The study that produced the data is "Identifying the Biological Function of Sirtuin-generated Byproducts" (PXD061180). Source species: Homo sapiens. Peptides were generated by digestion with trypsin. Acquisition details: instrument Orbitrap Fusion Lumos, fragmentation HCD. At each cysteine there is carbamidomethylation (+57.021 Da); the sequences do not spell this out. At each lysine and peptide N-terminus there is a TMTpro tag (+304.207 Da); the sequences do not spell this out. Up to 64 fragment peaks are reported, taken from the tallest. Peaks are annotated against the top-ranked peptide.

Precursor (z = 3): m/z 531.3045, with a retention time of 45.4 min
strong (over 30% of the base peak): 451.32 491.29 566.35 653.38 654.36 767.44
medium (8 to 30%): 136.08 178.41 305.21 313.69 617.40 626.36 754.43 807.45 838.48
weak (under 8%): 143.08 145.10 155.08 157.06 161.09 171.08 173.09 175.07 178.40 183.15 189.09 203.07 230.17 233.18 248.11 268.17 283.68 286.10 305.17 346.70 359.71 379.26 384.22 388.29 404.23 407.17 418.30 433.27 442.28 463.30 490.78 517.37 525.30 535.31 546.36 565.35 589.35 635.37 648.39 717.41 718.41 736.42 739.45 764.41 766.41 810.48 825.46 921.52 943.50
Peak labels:
mz,ion
451.32,y1 +K
566.35,y2 +D
283.68,y2++
653.38,y3 +S
754.43,y4 +T
825.46,y5 +A
491.29,b1 +W
654.36,b2 +Y
767.44,b3 +L
838.48,b4 +A
635.37,y3-H2O
736.42,y4-H2O
807.45,y5-H2O
404.23,y5-H2O++
921.52,b5-H2O
463.30,a1
626.36,a2
739.45,a3
810.48,a4
525.30,precursor-H2O+++
145.10,int AT-CO
155.08,int AT-H2O
161.09,int TS-CO
171.08,int TS-H2O
173.09,int AT
175.07,int SD-CO
189.09,int TS
203.07,int SD
136.08,immonium Y
305.21,tag ion
Ranking:
- WYLATSDK (very strong)
Elemental formula: C62[13C]14H116N12[15N]4O20 | Monoisotopic mass: 1590.8903 Da | Mass error: +0.9 ppm | Explained intensity: 77% | Bonds covered: 7 of 7 | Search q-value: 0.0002 | Source protein: AP-1 complex subunit sigma-1A (AP1S1, P61966) | Position in protein: 19-26 | Organism: Homo sapiens | Precursor neutral mass: 1590.892 Da
Probably co-isolated: TEIPEQFGPIR, 3+, precursor 530.97. Ions: y4 442.28, b2 535.31, y5 589.35, b3 648.39, y6 717.41, y8 943.50